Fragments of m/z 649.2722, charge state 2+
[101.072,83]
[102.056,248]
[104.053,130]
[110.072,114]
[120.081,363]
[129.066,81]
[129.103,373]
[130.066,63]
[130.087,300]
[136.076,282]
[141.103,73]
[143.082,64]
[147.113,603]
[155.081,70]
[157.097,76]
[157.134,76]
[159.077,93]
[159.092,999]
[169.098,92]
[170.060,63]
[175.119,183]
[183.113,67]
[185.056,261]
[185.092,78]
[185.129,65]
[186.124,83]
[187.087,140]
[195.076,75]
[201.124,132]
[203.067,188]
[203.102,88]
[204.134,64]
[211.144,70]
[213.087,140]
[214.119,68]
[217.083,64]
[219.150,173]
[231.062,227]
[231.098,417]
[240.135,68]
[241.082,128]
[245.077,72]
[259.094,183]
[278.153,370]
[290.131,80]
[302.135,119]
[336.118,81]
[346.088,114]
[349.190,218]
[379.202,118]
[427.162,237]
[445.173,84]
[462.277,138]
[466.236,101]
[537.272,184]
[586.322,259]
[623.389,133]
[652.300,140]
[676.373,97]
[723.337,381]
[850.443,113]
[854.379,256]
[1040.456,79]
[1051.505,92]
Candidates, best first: {"DDDEM[+15.9949]DVLAMK": 0.99}
Modified residues: oxidation on M5
Precursor mass error: +6.5 ppm
Protein match: Uncharacterized helicase C28H8.3 (C28H8.3, Q09475)
Precursor neutral mass: 1296.530 Da
Labelled peaks:
  102.056 imm(E)
  104.053 imm(M)
  129.103 y1-H2O
  130.087 y1-NH3
  147.113 y1
  203.067 a2
  231.062 b2
  278.153 y2
  346.088 b3
  349.190 y3
  462.277 y4
  676.373 y6

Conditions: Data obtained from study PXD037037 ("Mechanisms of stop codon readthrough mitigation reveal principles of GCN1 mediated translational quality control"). Species listed for the study: Caenorhabditis elegans and Homo sapiens. Enzymatic digestion was performed using trypsin. Spectra from Q Exactive HF, fragmentation method HCD.